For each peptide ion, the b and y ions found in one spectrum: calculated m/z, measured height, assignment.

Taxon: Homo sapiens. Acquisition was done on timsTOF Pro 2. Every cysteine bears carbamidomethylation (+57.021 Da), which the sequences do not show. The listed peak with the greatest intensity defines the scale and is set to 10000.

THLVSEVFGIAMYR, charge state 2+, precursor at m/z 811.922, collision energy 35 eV
239.114[10000] <b2> | 766.409[7793] <b7> | 710.365[6665] <y6> | 913.478[6274] <b8> | 857.434[6128] <y7> |
1085.545[5786] <y9> | 352.198[5000] <b3> | 1271.645[5000] <y11> | 451.266[4854] <b4> | 653.344[4805] <y5> |
469.223[4607] <y3> | 956.502[4363] <y8> | 540.260[4070] <y4> | 1384.729[3872] <y12> | 667.341[3040] <b6> |
1172.577[2893] <y10>

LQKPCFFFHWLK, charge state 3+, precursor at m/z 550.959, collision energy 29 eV
769.392[10000] <y11++> | 641.315[9648] <y9++> | 705.363[9648] <y10++> | 242.150[8408] <b2> | 877.472[5308] <y6> |
1281.624[5308] <y9> | 730.404[5132] <y5> | 774.397[4868] <b6> | 583.335[4424] <y4> | 446.276[3982] <y3>

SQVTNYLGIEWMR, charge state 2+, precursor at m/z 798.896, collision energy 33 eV
791.387[10000] <y6> | 621.281[7915] <y4> | 216.098[7490] <b2> | 693.320[7222] <b6> | 492.239[7183] <y3> |
904.471[6372] <y7> | 530.257[5483] <b5> | 1105.552[5176] <b10> | 734.365[4480] <y5> | 806.404[4092] <b7> |
1282.625[3977] <y10> | 863.426[3784] <b8> | 1067.534[3630] <y8> | 976.510[3552] <b9> | 315.166[3513] <b3> |
1181.577[3398] <y9> | 416.214[2974] <b4> | 1381.693[2856] <y11> | 1291.632[2433] <b11>

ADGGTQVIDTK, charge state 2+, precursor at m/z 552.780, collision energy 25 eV
857.400[10000] <b9> | 244.093[7788] <b3> | 575.340[6733] <y5> | 629.289[5879] <b7> | 703.398[5879] <y6> |
918.489[5679] <y9> | 804.446[5576] <y7> | 248.160[5176] <y2> | 476.271[5024] <y4> | 363.187[4573] <y3> |
742.373[2964] <b8> | 402.162[1909] <b5> | 861.468[1809] <y8>